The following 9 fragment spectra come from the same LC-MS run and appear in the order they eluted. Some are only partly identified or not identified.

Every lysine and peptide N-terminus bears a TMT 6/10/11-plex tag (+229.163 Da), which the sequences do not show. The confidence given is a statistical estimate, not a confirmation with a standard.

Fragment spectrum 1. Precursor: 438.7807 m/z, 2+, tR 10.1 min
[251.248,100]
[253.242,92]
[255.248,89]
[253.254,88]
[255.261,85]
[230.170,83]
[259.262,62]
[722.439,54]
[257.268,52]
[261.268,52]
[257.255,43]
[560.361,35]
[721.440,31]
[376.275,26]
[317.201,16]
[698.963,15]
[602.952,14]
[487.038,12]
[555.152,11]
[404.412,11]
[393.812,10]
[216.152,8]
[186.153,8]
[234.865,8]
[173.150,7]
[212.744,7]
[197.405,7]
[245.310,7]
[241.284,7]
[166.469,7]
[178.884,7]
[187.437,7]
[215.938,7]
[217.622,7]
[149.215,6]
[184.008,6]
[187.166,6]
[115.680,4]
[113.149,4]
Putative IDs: none found

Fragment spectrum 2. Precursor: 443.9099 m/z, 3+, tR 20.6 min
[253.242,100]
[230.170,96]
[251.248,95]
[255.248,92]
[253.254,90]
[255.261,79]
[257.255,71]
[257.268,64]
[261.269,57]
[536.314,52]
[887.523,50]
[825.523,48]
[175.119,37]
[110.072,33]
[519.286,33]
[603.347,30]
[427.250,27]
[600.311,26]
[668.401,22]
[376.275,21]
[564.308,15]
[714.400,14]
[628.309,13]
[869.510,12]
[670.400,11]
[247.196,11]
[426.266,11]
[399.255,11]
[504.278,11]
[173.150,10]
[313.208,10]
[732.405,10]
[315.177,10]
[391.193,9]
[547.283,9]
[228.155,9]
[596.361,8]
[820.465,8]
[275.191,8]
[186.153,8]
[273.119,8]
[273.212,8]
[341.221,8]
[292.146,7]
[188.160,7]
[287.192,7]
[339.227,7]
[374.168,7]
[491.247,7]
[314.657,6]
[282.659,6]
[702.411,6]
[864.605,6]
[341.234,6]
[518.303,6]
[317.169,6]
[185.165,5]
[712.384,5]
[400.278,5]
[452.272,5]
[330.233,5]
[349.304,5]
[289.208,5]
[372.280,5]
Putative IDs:
1. M(+15.99)NHVVITDR	medium
Peak assignments:
* 110.072 = immonium H
* 175.119 = y1
* 230.170 = tag ion
* 273.119 = y2-NH3
* 314.657 = b3^2
* 374.168 = y3-NH3
* 391.193 = y3
* 427.250 = b2-CH4SO
* 491.247 = b2
* 504.278 = y4
* 564.308 = b3-CH4SO
* 600.311 = a3
* 603.347 = y5
* 628.309 = b3
* 702.411 = y6

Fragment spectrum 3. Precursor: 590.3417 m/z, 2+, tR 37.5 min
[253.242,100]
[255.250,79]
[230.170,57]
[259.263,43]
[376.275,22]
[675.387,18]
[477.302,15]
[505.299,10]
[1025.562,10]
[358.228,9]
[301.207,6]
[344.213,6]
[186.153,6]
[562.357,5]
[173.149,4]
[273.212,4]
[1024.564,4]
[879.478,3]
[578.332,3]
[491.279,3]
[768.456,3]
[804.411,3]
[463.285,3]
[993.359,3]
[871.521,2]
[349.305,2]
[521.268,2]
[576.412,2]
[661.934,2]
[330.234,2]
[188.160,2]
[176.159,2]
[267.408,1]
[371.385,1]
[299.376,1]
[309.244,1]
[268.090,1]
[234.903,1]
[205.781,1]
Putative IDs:
1. AGFPSDK	medium
Peak assignments:
* 230.170 = tag ion
* 273.212 = a1
* 301.207 = b1
* 330.234 = a2
* 358.228 = b2
* 376.275 = y1
* 477.302 = a3
* 505.299 = b3
* 578.332 = y3
* 675.387 = y4
* 804.411 = b6
* 879.478 = y6

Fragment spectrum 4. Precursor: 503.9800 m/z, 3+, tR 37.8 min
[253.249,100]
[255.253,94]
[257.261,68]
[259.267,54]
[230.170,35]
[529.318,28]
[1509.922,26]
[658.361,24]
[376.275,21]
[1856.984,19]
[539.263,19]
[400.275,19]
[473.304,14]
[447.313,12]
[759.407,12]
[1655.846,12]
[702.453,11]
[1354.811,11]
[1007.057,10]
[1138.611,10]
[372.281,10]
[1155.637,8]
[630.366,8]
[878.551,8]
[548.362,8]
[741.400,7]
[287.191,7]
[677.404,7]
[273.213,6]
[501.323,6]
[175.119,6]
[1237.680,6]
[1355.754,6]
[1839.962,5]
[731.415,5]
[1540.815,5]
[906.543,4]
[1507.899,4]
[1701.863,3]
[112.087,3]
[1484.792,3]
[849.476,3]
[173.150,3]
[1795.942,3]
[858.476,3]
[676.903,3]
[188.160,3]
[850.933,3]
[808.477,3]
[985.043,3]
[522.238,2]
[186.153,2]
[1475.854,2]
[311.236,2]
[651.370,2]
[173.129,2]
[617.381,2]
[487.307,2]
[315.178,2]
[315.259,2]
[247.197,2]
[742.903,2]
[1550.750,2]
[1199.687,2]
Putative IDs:
1. KDGFVEK	very low
Peak assignments:
* 230.170 = tag ion
* 376.275 = y1
* 487.307 = y2-H2O
* 702.453 = b2
* 808.477 = y5
* 878.551 = a4
* 906.543 = b4
* 1509.922 = precursor

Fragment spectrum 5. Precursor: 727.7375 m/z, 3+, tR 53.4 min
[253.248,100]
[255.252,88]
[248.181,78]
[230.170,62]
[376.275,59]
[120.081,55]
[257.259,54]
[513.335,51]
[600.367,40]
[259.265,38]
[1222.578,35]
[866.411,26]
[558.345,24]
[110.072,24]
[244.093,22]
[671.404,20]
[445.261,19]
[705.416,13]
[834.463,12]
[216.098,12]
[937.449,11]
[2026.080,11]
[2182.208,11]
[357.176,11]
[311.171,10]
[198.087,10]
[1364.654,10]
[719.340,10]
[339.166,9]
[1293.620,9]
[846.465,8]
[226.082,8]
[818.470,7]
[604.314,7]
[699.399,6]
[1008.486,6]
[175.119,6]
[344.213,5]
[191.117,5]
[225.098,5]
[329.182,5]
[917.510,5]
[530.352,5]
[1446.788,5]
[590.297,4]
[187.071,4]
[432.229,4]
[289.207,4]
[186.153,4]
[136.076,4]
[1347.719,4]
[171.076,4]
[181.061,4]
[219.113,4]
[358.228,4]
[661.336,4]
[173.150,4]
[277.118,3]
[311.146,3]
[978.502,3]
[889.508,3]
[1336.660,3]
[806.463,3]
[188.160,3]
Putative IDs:
1. STADEAGKEVVTNVFR	very low
Peak assignments:
* 120.081 = immonium F
* 175.119 = y1
* 230.170 = tag ion
* 289.207 = a1
* 604.314 = b4
* 1347.719 = b9
* 1446.788 = b10

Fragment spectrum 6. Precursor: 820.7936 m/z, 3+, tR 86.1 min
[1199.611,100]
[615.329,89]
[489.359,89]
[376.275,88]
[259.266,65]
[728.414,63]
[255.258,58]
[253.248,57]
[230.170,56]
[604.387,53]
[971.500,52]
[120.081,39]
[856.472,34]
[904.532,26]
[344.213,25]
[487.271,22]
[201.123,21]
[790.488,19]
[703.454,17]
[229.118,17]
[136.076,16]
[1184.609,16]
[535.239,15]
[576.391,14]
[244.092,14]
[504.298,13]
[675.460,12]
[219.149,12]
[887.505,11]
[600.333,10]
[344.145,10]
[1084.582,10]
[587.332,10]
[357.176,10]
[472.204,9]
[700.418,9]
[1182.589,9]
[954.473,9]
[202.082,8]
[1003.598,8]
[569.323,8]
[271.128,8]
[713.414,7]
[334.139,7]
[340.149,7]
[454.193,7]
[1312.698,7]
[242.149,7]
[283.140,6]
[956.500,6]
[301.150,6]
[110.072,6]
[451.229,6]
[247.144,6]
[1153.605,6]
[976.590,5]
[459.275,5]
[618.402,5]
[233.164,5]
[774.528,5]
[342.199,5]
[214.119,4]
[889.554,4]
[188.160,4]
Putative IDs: unknown

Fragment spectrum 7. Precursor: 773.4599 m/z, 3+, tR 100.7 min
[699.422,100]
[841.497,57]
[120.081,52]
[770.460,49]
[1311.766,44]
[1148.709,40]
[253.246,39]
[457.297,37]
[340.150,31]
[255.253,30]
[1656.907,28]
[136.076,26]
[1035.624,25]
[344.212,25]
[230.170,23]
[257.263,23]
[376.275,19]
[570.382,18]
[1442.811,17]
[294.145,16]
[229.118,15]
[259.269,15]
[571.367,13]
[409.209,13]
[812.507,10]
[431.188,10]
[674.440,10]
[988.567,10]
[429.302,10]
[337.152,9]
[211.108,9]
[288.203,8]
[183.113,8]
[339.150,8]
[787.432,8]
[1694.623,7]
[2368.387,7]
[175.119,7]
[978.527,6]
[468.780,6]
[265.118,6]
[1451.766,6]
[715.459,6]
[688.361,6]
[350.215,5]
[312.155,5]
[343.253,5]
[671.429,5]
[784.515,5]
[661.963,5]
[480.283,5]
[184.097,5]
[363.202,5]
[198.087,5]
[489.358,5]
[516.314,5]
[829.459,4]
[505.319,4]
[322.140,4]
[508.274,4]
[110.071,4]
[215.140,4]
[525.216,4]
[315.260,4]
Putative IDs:
1. LLDQLVPPVDVIVGDVELR	fairly high
Modifications: only the fixed ones
From protein: Uncharacterized protein (KIW84_021769, A0A9D4YD90)
Order taken from the database: L2-D3, V6-I12, G14-D15, V16-E17
Peak assignments:
* 175.119 = y1
* 230.170 = tag ion
* 288.203 = y2
* 315.260 = a1
* 343.253 = b1
* 516.314 = y4
* 571.367 = b3
* 671.429 = a4
* 688.361 = y6
* 699.422 = b4
* 784.515 = a5
* 787.432 = y7
* 812.507 = b5

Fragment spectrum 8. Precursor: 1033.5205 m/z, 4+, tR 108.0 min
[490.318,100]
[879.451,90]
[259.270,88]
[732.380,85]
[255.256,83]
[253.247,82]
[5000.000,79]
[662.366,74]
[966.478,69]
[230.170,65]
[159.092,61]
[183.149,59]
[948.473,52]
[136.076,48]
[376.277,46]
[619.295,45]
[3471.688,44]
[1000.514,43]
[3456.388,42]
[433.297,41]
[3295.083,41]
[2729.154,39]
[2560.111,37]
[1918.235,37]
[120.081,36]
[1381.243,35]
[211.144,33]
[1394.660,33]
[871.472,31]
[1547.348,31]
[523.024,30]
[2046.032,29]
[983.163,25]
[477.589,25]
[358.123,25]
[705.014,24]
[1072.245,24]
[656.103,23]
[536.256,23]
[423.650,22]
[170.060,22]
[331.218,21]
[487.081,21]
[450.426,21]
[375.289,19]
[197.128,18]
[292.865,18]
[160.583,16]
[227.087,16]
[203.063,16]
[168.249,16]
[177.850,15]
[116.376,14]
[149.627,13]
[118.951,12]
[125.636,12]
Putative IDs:
1. EEMLFSWQGGPIILLQIENEYGNIESSYGNGGK	fairly high
Modifications: only the fixed ones
From protein: Beta-galactosidase (KIW84_071897, A0A9D4VLY0)
Order taken from the database: E1-M3, W7-G10, P11-N30
Peak assignments:
* 120.081 = immonium F
* 136.076 = immonium Y
* 159.092 = immonium W
* 230.170 = tag ion
* 331.218 = a1
* 376.277 = y1
* 433.297 = y2
* 490.318 = y3
* 619.295 = b3
* 732.380 = b4
* 879.451 = b5
* 948.473 = b6-H2O
* 966.478 = b6
* 1394.660 = b10

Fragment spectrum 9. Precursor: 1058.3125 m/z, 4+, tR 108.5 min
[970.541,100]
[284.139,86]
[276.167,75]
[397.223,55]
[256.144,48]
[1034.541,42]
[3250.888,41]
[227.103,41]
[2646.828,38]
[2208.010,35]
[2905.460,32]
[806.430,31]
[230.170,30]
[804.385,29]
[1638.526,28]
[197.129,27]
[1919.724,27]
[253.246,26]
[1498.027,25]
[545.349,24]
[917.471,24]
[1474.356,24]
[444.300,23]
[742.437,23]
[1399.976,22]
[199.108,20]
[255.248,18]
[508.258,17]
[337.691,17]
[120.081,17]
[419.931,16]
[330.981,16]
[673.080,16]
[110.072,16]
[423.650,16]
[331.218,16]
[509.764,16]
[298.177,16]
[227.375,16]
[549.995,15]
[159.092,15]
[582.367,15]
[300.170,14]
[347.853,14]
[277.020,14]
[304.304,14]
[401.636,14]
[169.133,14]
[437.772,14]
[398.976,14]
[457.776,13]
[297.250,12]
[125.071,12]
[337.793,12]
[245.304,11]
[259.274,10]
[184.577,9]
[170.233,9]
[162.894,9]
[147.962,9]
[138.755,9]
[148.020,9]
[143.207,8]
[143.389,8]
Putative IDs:
1. TLTM(+15.99)NLDVPEPWLVEPVLTVHDLDNILLENLGDTR	low
Peak assignments:
* 110.072 = immonium H
* 159.092 = immonium W
* 230.170 = tag ion
* 276.167 = y2
* 331.218 = b1
* 444.300 = b2
* 545.349 = b3
* 804.385 = y7
* 806.430 = b5
* 917.471 = y8
* 970.541 = b7-CH4SO
* 1034.541 = b7

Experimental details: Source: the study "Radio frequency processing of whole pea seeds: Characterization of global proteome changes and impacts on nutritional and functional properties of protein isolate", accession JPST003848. organism=Lathyrus oleraceus subsp. oleraceus. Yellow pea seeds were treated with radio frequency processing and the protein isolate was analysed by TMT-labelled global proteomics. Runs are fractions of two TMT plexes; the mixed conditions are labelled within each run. Digestion protease: trypsin. MS used: Q Exactive.